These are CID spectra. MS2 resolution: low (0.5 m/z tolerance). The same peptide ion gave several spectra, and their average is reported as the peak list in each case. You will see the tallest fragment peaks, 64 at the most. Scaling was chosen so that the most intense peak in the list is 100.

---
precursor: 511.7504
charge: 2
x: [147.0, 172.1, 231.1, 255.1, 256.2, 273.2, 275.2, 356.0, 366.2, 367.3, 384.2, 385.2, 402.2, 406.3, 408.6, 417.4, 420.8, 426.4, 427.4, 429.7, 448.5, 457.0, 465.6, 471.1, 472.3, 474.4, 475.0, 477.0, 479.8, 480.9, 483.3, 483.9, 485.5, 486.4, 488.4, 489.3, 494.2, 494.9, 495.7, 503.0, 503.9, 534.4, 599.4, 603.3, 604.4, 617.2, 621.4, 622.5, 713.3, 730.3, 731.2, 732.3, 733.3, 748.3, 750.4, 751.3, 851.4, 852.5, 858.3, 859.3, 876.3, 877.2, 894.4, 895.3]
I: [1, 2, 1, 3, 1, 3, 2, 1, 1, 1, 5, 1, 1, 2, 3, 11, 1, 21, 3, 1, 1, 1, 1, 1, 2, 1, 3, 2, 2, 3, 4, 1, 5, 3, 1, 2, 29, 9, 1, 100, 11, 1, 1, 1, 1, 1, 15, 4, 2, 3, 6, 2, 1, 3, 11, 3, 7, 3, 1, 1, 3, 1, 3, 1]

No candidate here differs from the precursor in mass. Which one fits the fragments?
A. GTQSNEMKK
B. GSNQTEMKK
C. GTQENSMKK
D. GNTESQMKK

Answer D: GNTESQMKK.

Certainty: 0.99
Interpreted peaks:
m/z 621.4: y5
m/z 750.4: y6
m/z 851.4: y7
m/z 426.4: y7++
m/z 483.3: y8++
m/z 273.2: b3
m/z 748.3: b7
m/z 876.3: b8
m/z 417.4: y7-H2O++
m/z 255.1: b3-H2O
m/z 384.2: b4-H2O
m/z 472.3: b5-NH3
m/z 730.3: b7-H2O
m/z 731.2: b7-NH3
m/z 503.0: prec-H2O++
m/z 622.5: y5 M+1
m/z 751.3: y6 M+1
m/z 852.5: y7 M+1
m/z 877.2: b8 M+1